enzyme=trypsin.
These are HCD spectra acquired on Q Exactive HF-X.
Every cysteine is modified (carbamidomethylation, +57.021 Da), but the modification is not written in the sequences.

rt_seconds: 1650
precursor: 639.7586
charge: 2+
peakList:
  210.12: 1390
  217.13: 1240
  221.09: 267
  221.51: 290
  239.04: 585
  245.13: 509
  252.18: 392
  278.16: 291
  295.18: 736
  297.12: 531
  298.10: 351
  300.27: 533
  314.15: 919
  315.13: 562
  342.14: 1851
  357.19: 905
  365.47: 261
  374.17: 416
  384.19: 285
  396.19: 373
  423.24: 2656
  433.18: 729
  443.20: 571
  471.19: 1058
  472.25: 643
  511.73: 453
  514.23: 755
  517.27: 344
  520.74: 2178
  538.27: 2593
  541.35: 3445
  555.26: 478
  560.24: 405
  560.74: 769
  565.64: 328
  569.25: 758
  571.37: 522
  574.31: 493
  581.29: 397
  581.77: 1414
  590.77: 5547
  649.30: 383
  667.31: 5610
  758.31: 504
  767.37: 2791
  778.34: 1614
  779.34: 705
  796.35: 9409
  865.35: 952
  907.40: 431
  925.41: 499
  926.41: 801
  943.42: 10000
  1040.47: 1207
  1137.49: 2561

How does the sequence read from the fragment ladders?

A precursor at m/z 639.7586 with charge 2+ means a neutral mass of 1277.503 Da.

With water plus a proton (19.018) as the starting point, the y ladder from the C-terminus reads:
y2 295.18: +276.16 = perhaps L/I + Y (order unknown)
y3 423.24: +128.06 = Q
y4 538.27: +115.03 = D
y5 667.31: +129.04 = E
y6 796.35: +129.04 = E
y7 943.42: +147.07 = F
y8 1040.47: +97.05 = P
MH+ minus the last y ion: 238.04 = an unassigned stretch

Partial sequence: <gap 238.04>PFEEDQ<gap 276.16>.

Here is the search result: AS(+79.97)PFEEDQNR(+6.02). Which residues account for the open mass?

Gap 238.04 -> AS(+79.97) (238.035)
Gap 276.16 -> NR(+6.02) (276.164)
The peptide's calculated mass is 1277.502 Da.

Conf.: very strong
Ion assignments:
- 295.18: y2
- 423.24: y3
- 538.27: y4
- 667.31: y5
- 796.35: y6
- 943.42: y7
- 1040.47: y8
- 520.74: y8++
- 239.04: b2
- 278.16: y2-NH3
- 649.30: y5-H2O
- 778.34: y6-H2O
- 925.41: y7-H2O
- 511.73: y8-H2O++
- 514.23: b5-H3PO4
- 590.77: precursor-H3PO4++
- 217.13: internal-PF-CO
- 245.13: internal-PF
- 374.17: internal-PFE